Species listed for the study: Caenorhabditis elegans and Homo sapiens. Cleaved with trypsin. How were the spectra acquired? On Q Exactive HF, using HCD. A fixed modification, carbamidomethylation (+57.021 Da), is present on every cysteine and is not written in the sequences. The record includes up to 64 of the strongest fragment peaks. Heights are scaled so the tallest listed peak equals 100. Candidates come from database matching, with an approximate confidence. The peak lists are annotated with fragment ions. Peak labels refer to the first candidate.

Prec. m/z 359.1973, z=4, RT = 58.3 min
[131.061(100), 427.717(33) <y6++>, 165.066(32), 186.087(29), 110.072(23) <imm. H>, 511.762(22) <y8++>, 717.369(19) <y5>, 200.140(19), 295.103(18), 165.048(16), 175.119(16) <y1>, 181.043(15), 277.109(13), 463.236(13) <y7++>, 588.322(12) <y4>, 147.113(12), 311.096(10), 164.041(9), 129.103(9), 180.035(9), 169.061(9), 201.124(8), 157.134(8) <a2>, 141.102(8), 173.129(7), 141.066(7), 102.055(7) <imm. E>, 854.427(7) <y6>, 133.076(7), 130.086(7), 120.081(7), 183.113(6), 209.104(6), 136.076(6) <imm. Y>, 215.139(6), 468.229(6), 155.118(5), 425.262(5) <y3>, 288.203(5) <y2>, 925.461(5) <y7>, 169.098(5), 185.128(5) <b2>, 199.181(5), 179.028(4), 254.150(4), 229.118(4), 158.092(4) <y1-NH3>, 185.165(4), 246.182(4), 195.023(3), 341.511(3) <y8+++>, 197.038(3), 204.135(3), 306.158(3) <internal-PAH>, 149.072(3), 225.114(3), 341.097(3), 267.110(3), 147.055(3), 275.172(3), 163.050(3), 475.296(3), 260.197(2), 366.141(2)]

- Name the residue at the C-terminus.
  Residue: arginine (R).

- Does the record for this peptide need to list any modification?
  Modifications to report: none.

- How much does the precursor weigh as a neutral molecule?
  It comes to 1432.760 Da, via (m/z − 1.00728) × 4.

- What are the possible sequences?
  IANIPAHEYHIR
Match probability: 0.99
Other candidates: none found

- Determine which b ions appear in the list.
  b2.

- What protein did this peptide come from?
  Large ribosomal subunit protein bL35m (mrpl-35, Q21454, Caenorhabditis elegans), residues 25 to 36.

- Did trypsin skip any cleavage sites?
  None present.

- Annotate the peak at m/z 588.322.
  m/z 588.322 is identified as y4, representing the last 4 residues (YHIR), charge 1+.